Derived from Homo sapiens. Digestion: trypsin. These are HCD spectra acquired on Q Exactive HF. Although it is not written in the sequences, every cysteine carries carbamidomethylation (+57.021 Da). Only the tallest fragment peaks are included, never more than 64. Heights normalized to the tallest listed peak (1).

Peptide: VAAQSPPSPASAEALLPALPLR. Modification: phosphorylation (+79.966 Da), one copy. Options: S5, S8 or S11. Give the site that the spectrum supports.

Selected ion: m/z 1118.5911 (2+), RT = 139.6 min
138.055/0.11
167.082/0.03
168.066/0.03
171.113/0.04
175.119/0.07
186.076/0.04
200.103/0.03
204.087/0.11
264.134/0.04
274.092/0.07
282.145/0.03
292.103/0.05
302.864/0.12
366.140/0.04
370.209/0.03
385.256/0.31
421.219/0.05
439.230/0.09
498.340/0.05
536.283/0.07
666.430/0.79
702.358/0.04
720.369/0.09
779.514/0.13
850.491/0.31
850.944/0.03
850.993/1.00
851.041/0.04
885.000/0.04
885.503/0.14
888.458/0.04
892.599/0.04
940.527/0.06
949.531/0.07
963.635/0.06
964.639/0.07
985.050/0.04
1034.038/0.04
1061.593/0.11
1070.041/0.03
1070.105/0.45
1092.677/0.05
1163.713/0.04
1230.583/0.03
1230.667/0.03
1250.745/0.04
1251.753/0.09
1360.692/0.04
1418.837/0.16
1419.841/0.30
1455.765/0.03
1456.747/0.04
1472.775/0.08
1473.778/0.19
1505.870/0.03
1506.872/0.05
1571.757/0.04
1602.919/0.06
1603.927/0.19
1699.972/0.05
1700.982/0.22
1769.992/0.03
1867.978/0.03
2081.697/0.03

The site of modification is S5; the peptide is VAAQS[+79.9663]PPSPASAEALLPALPLR. On the basis of y17++ at 850.491, y16 at 1602.919 and y17 at 1699.972, the site that fits is S5, not S8. The ion evidence from y17++ at 850.491, y14 at 1418.837 and y16 at 1602.919 matches a modified S5 and not a modification on S11.

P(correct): 99%
Peaks accounted for: [(171.113, "b2"), (175.119, "y1"), (264.134, "PPS-H2O internal"), (282.145, "PPS internal"), (370.209, "b4"), (385.256, "y3"), (439.230, "b5-H3PO4"), (498.340, "y4"), (536.283, "b6-H3PO4"), (666.430, "y6"), (720.369, "b8-H3PO4"), (779.514, "y7"), (850.491, "y17++"), (885.000, "y18-H3PO4++"), (888.458, "b10-H3PO4"), (892.599, "y8"), (963.635, "y9"), (964.639, "y9 isotope"), (1092.677, "y10"), (1163.713, "y11"), (1250.745, "y12"), (1418.837, "y14"), (1472.775, "b16-H3PO4"), (1505.870, "y15"), (1506.872, "y15 isotope"), (1602.919, "y16"), (1699.972, "y17")]